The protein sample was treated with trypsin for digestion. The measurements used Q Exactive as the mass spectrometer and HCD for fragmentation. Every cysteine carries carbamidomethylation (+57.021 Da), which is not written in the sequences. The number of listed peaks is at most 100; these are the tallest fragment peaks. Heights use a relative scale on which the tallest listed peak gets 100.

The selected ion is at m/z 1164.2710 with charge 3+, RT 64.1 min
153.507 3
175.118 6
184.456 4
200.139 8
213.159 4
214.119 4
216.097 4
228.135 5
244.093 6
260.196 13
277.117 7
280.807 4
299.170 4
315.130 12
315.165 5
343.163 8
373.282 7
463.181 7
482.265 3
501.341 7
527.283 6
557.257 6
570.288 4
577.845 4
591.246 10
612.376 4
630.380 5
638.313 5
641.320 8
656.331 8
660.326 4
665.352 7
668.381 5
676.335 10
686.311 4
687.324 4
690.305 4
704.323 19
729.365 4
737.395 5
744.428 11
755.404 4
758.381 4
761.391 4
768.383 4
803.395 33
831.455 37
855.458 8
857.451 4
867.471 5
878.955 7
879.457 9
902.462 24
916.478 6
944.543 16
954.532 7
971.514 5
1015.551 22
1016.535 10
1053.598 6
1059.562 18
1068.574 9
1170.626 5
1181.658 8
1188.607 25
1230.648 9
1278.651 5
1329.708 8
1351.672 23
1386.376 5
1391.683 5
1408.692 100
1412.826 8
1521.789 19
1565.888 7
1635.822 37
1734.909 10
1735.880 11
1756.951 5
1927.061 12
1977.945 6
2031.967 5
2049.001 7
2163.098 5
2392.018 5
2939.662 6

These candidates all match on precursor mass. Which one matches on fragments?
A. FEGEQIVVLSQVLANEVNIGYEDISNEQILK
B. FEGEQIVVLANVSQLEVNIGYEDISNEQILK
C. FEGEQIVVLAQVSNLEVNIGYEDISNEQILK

It's A: FEGEQIVVLSQVLANEVNIGYEDISNEQILK.

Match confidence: high
Labelled peaks: 200.139: QV-CO internal, 213.159: IV internal, 214.119: VN internal, 216.097: SQ internal, 228.135: QV internal, 244.093: NE internal, 260.196: y2, 277.117: b2, 299.170: LAN internal, 315.130: GEQ internal, 315.165: SQV internal, 343.163: NEV internal, 373.282: y3, 463.181: b4, 501.341: y4, 591.246: b5, 612.376: y5-H2O, 630.380: y5, 676.335: y11++, 686.311: b6-H2O, 704.323: b6, 744.428: y6, 761.391: y13++, 803.395: b7, 831.455: y7, 902.462: b8, 944.543: y8, 1015.551: b9, 1059.562: y9, 1188.607: y10, 1230.648: b11, 1329.708: b12, 1351.672: y11, 1391.683: y12-NH3, 1408.692: y12, 1521.789: y13, 1635.822: y14, 1734.909: y15, 1977.945: y17, 2031.967: y18-NH3, 2049.001: y18